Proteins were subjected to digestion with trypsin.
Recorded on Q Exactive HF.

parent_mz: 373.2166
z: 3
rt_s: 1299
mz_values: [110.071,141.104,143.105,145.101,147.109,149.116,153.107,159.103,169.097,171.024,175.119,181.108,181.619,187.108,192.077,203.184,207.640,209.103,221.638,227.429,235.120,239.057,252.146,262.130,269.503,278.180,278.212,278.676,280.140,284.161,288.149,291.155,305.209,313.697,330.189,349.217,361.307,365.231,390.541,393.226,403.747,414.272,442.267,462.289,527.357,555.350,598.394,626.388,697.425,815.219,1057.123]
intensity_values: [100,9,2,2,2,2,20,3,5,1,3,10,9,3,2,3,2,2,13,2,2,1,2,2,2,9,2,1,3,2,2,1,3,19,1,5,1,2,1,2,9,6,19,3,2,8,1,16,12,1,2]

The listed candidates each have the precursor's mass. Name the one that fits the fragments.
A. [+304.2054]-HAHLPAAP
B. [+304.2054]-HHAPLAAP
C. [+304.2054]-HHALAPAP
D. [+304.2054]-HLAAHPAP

D, peptide [+304.2054]-HLAAHPAP.

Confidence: highly likely
Labelled peaks:
- imm(H), 110.071
- y2-H2O, 169.097
- int AH-CO, 181.108
- y2, 187.108
- int AH, 209.103
- b1++, 221.638
- b2++, 278.180
- int AAH, 280.140
- y3, 284.161
- whole tag, 305.209
- b3++, 313.697
- b4++, 349.217
- a1, 414.272
- b1, 442.267
- a2, 527.357
- b2, 555.350
- a3, 598.394
- b3, 626.388
- b4, 697.425